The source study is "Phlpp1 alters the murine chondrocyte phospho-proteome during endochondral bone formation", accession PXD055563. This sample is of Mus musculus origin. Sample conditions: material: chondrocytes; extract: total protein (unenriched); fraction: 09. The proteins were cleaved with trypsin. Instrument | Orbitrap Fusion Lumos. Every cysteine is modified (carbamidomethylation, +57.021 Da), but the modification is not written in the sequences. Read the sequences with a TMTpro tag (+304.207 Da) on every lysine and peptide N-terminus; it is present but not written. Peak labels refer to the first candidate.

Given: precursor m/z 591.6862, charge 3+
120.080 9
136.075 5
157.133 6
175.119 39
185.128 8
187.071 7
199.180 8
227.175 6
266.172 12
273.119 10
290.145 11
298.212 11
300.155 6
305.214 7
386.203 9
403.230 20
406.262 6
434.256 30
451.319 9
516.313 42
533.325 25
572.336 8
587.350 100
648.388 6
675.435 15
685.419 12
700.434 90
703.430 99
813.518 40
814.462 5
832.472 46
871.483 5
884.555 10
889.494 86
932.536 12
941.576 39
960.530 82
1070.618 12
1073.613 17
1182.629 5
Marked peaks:
y1: 175.119
y2: 290.145
y3: 403.230
y4: 516.313
y5: 587.350
y6: 700.434
y7: 813.518
y8: 884.555
y9: 941.576
y10: 1070.618
b1: 434.256
b2: 533.325
b4: 703.430
b5: 832.472
b6: 889.494
b7: 960.530
b8: 1073.613
y2-NH3: 273.119
y3-NH3: 386.203
b3-H2O: 572.336
b4-H2O: 685.419
b5-H2O: 814.462
b6-H2O: 871.483
a1: 406.262
a4: 675.435
a7: 932.536
int. AL-CO: 157.133
int. AL: 185.128
int. EG: 187.071
int. LL-CO: 199.180
int. LL: 227.175
int. ALL: 298.212
int. GLE: 300.155
intact tag: 305.214
Plausible peptides:
* EVGLEGALLALLDR 0.99
Mods: only the fixed ones; Calculated monoisotopic mass: 1772.0368 Da; Explained intensity: 95%; Bonds covered: 12 of 13; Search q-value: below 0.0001; Protein's organism: Mus musculus; Precursor neutral mass: 1772.037 Da; Order not shown by the fragments: G3-L4